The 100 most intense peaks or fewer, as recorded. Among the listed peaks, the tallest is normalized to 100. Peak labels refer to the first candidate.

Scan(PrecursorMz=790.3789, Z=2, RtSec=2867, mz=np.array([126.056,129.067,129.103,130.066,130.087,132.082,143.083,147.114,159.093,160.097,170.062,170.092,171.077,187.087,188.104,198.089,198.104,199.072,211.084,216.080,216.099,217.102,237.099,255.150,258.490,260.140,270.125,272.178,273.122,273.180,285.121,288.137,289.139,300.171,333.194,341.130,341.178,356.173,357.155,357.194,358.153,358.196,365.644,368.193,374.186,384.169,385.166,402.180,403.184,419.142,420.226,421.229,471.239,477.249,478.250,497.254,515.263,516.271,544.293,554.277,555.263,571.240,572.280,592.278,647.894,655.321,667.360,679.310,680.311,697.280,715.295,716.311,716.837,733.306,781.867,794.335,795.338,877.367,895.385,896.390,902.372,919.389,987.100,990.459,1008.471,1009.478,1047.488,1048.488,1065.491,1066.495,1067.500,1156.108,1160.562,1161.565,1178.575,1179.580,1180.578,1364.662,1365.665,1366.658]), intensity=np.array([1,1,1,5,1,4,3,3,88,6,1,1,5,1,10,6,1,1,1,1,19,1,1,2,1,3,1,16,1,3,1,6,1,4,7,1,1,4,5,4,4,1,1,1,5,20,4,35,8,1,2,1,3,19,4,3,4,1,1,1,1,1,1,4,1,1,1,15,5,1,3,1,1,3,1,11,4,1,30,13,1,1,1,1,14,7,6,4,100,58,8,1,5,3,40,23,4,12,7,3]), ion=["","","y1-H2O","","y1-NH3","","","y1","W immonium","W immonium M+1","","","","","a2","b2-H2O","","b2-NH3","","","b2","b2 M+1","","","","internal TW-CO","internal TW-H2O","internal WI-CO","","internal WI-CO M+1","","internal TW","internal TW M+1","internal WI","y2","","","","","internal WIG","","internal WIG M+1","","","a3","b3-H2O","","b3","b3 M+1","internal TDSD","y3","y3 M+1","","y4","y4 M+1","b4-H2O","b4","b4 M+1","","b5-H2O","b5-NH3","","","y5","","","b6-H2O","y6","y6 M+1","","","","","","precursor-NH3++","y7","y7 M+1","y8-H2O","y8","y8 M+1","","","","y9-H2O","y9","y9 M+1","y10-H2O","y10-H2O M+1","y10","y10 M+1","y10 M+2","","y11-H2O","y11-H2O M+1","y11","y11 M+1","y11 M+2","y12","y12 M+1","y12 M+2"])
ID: NTWIGLTDSDGSWK (99%)
Formula: C70H102N18O24
Calculated monoisotopic mass: 1578.7314 Da
Share of listed intensity explained: 91%
Source protein: Asialoglycoprotein receptor 2 (ASGR2, P07307)
Location: 232-245
Taxon: Homo sapiens
Measured neutral mass: 1578.743 Da

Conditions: Material from Homo sapiens was analysed. Peptides were fragmented with HCD.